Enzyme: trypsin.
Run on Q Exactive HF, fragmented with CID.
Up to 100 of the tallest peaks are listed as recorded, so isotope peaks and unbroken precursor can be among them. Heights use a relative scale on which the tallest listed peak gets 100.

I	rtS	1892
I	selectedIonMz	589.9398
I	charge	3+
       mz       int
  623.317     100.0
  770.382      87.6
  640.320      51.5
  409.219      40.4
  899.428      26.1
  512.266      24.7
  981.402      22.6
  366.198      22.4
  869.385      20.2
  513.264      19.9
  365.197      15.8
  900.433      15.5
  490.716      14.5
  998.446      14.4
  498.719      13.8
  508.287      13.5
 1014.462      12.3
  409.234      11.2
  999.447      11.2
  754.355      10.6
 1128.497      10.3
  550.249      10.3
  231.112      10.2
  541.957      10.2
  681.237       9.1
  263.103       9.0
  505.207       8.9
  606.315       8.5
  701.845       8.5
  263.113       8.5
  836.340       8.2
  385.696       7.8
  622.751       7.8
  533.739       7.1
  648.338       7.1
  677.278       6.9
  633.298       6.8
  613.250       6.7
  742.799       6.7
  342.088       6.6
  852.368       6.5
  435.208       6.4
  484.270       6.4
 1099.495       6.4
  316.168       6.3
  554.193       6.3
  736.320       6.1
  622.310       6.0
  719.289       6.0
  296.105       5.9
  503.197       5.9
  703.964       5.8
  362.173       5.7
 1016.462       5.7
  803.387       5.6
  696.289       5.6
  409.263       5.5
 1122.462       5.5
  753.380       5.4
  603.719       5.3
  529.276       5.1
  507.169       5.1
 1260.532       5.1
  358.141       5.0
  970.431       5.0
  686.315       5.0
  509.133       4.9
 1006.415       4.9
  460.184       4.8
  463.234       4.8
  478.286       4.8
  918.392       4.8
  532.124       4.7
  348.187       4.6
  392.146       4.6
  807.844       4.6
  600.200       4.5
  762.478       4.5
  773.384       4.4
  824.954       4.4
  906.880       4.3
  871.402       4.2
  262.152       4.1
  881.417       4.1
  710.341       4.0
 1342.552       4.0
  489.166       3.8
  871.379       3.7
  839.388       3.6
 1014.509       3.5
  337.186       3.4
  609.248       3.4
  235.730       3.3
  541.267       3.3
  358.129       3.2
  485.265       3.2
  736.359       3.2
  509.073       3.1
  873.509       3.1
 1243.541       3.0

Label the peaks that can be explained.
262.152: y2 | 409.219: y3 | 508.287: y4 | 623.317: y5 | 770.382: y6 | 385.696: y6(2+) | 899.428: y7 | 1014.462: y8 | 1128.497: y9 | 365.197: b3 | 512.266: b4 | 640.320: b5 | 754.355: b6 | 869.385: b7 | 998.446: b8 | 1260.532: b10 | 881.417: y7-H2O | 498.719: y8-H2O(2+) | 622.310: b5-H2O | 736.359: b6-H2O | 852.368: b7-NH3 | 981.402: b8-NH3 | 490.716: b8-H2O(2+) | 1342.552: b11-NH3 | 484.270: a4 | 263.103: internal FD | 362.173: internal FDV | 392.146: internal DEF | 505.207: internal FQND | 900.433: y7 M+1 | 999.447: b8 M+1

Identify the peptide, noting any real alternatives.
HNIFQNDEFDVFSR (99%)

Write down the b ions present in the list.
b3, b4, b5, b6, b7, b8 and b10.

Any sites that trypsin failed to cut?
None present.

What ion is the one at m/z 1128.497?
It is y9 at m/z 1128.497: the last 9 residues (NDEFDVFSR), charge 1+.